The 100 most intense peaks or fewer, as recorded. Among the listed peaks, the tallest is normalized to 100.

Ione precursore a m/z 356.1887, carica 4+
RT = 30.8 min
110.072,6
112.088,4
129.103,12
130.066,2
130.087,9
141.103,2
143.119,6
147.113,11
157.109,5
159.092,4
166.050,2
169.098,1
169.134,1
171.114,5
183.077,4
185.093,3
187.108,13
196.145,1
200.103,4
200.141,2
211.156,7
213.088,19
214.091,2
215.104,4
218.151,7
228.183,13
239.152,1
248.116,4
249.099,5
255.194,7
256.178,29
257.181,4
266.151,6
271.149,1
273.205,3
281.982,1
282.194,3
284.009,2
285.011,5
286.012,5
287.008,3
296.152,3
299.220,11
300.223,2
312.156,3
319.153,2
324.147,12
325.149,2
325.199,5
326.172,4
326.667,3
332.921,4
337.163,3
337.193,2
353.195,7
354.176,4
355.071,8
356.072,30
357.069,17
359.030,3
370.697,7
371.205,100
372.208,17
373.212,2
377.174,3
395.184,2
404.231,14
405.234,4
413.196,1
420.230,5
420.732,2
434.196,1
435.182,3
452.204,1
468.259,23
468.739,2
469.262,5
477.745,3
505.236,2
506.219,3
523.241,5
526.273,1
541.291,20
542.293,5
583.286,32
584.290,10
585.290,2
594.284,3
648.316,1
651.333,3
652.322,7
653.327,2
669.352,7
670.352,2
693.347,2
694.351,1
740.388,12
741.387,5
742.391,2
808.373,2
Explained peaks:
| m/z | ion |
|---|---|
| 371.205 | b3 |
| 583.286 | b5 |
| 256.178 | b2 |
| 468.259 | b4 |
| 541.291 | y4 |
| 213.088 | internal-DP |
| 372.208 | b3 M+1 |
| 404.231 | y3 |
| 187.108 | internal-VD-CO |
| 228.183 | a2 |
| 129.103 | y1-H2O |
| 740.388 | y6 |
| 324.147 | internal-HW |
| 147.113 | y1 |
| 584.290 | b5 M+1 |
| 130.087 | y1-NH3 |
| 353.195 | b3-H2O |
| 370.697 | y6++ |
| 218.151 | y2 |
| 669.352 | y5 |
| 652.322 | y5-NH3 |
| 143.119 | internal-VA-CO |
| 110.072 | imm H |
| 420.230 | y7++ |
| 171.114 | internal-VA |
| 542.293 | y4 M+1 |
| 741.387 | y6 M+1 |
| 469.262 | b4 M+1 |
| 523.241 | internal-AQHW |
| 200.103 | internal-AQ |
| 112.088 | imm R-NH3 |
| 354.176 | b3-NH3 |
| 215.104 | internal-VD |
| 405.234 | y3 M+1 |
| 257.181 | b2 M+1 |
| 159.092 | imm W |
| 337.163 | internal-AQH |
| 594.284 | b10-NH3++ |
| 296.152 | internal-HW-CO |
| 326.667 | y5-NH3++ |
| 312.156 | internal-VDP |
| 477.745 | y8++ |
| 185.093 | internal-DP-CO |
| 670.352 | y5 M+1 |
| 585.290 | b5 M+2 |
| 325.149 | internal-HW M+1 |
| 373.212 | b3 M+2 |
| 420.732 | y7++ M+1 |
| 214.091 | internal-DP M+1 |
| 395.184 | internal-HWA |
| 653.327 | y5-NH3 M+1 |
| 742.391 | y6 M+2 |
| 200.141 | y2-H2O |
| 468.739 | y8-H2O++ |
| 239.152 | b2-NH3 |
| 526.273 | y9++ |
| 452.204 | internal-QHW |
| 271.149 | y4++ |
| 648.316 | internal-PDVAQH |
What it could be: {"RVDPDVAQHWAK": "almost certain"}
Modified residues: none | Formula: C63H96N20O18 | Matched intensity: 74% | From protein: NF-kappa-B inhibitor-interacting Ras-like protein 2 (NKIRAS2, Q9NYR9) | Protein positions: 129-140 | Neutral mass: 1420.726 Da

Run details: The origin of the sample is Homo sapiens. The proteins were cleaved with trypsin. Fragmentation was carried out by HCD.